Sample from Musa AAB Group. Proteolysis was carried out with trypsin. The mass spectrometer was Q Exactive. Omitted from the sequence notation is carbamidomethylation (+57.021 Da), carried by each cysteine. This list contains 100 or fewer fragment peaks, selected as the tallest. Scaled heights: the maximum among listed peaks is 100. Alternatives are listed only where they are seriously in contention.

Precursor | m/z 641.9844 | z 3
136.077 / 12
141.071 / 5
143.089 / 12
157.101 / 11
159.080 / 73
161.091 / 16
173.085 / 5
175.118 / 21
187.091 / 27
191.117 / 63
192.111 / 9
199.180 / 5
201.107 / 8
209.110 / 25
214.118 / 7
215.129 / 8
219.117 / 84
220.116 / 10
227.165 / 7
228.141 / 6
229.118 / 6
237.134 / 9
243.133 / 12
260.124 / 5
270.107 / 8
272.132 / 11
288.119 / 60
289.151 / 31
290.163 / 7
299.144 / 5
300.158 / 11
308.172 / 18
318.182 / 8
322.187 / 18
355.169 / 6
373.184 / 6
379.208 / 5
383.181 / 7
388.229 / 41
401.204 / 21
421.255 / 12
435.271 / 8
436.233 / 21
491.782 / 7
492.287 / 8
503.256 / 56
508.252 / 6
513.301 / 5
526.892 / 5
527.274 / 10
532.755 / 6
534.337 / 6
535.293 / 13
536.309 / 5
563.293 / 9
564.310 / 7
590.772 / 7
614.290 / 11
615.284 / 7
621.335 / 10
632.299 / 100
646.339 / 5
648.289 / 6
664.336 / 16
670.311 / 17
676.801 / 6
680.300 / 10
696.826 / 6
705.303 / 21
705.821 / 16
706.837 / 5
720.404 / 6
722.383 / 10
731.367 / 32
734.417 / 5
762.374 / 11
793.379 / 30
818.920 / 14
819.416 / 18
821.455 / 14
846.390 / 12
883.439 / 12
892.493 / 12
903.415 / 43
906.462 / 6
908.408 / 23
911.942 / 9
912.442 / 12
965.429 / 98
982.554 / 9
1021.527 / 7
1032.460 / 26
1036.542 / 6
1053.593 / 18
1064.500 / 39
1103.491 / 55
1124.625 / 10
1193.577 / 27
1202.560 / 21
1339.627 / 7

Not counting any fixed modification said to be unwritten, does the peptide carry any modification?
No reportable modification.

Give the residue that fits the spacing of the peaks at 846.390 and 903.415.
With a residue mass of 57.021, glycine (G) matches the gap of 57.025.

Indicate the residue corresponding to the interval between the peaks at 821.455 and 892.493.
It works out to 71.038, which fits alanine (A) (residue mass 71.037).

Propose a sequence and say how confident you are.
* TGELIAHVAEGDVEDVNR (confidence 0.99)

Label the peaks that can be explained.
mz,ion
632.30,y5
288.12,b3
503.26,y4
1103.49,y10
903.42,y8
388.23,y3
731.37,y6
1193.58,b12
1032.46,y9
175.12,y1
401.20,b4
1202.56,y11
322.19,int(IAH)
308.17,int(AHV)
819.42,y15++ isotope
670.31,y12++
818.92,y15++
821.46,b8
243.13,int(EL)
421.26,int(IAHV)
846.39,y7
892.49,b9
912.44,y17++ isotope
883.44,y16++
614.29,y5-H2O
272.13,y2-NH3
762.37,y14++
722.38,b7
237.13,int(HV)
911.94,y17++
270.11,b3-H2O
435.27,int(LIAH)
214.12,int(VN)
1339.63,y12
1021.53,b10
229.12,int(VE)
696.83,y13-H2O++
260.12,a3
379.21,int(AHVA)
Apparently also in the isolation window: AFVGDEEVFNR (2+), giving b3 318.18, y3 436.23, y5 664.34, y6 793.38, y7 908.41, y8 965.43, y9 1064.50